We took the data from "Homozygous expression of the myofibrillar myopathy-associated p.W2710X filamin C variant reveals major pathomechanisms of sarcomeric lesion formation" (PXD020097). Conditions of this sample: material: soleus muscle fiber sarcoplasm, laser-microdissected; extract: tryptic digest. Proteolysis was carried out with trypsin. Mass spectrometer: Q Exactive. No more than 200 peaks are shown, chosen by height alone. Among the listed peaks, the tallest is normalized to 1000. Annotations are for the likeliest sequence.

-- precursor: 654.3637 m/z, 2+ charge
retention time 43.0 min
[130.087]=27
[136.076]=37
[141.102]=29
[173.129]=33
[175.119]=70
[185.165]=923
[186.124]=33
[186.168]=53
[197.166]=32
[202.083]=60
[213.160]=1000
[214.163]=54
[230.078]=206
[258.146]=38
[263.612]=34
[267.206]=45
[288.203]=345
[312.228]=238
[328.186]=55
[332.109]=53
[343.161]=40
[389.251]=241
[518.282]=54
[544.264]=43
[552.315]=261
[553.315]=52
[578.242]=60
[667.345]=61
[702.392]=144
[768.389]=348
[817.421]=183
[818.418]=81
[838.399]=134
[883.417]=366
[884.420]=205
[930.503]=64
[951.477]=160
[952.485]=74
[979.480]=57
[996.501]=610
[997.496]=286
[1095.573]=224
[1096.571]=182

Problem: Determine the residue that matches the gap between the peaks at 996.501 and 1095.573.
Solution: For a gap of 99.072, the match is valine (V), with residue mass 99.068.

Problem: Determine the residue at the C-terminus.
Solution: Arginine, written R.

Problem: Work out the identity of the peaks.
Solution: 175.12 [y1], 288.20 [y2], 667.35 [y5], 996.50 [y8], 1095.57 [y9], 213.16 [b2], 312.23 [b3], 979.48 [y8-NH3], 185.17 [a2], 136.08 [Imm-Y], 186.17 [a2+i], 214.16 [b2+i], 997.50 [y8+i], 1096.57 [y9+i]

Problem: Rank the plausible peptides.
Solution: VLVSELSEYLR (99%)

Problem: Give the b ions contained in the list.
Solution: b2 and b3.

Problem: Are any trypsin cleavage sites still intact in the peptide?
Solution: Zero.

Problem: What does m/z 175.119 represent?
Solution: mz=175.119; ion=y1; description=the last residue (R), charge 1+